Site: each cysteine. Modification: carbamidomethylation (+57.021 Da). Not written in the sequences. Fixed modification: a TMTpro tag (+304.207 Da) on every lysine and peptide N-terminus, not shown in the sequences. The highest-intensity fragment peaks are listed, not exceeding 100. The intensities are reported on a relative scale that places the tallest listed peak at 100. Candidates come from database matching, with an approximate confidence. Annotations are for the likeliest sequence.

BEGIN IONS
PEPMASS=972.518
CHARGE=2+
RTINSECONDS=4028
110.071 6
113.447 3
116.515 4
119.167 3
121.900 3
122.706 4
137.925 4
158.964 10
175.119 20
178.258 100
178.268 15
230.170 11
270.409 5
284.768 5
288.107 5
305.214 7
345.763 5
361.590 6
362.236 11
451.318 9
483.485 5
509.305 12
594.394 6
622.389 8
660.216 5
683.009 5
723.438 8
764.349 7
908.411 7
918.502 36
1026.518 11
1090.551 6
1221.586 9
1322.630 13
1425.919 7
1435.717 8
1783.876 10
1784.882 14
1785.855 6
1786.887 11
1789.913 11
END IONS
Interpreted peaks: y1 at 175.119, tag ion at 305.214, b1 at 362.236, b2 at 509.305, a3 at 594.394, b3 at 622.389, b4 at 723.438, y9 at 918.502, b7 at 1026.518, y11 at 1090.551, y12 at 1221.586, y13 at 1322.630, y14 at 1435.717
Peptide candidates:
1) GFLTMGDSQVSAVATR (0.90)
Elemental formula: C77[13C]7H139N21[15N]2O27S
Calculated mass: 1943.0107 Da
Cleavages seen: 7 of 15

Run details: Organism: Mus musculus. Experimental condition: material: heart. Proteins were cut into peptides with trypsin. Instrument used: Orbitrap Fusion Lumos. Fragmentation used: HCD.